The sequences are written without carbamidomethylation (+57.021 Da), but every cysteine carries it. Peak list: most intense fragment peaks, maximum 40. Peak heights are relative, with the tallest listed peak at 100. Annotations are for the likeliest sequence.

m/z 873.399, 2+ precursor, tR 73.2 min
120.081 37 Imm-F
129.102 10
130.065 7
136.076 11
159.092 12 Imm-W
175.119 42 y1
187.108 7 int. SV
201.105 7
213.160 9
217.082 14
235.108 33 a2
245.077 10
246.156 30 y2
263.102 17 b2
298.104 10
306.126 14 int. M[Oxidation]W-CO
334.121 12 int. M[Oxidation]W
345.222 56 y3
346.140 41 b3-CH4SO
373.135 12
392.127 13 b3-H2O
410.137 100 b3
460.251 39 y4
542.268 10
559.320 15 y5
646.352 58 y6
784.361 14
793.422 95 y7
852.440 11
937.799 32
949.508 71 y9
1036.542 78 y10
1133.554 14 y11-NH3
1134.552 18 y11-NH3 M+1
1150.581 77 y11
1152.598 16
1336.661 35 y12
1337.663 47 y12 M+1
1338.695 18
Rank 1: DFM[Oxidation]WNSGVFSVDVAR
P(correct): 99%
Mods: oxidation on M3
Molecular formula: C78H112N20O24S
Theoretical neutral mass: 1744.7879 Da
Bond coverage: 12 of 14
Neutral mass: 1744.783 Da

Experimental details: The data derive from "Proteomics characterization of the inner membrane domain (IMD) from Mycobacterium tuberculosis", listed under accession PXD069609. Sample source (organism): Mycobacterium tuberculosis TBR27. Conditions of this sample: material: inner membrane domain fraction; medium: Middlebrook 7H9 with OADC. Proteolysis: trypsin. The measurements were made on Q Exactive.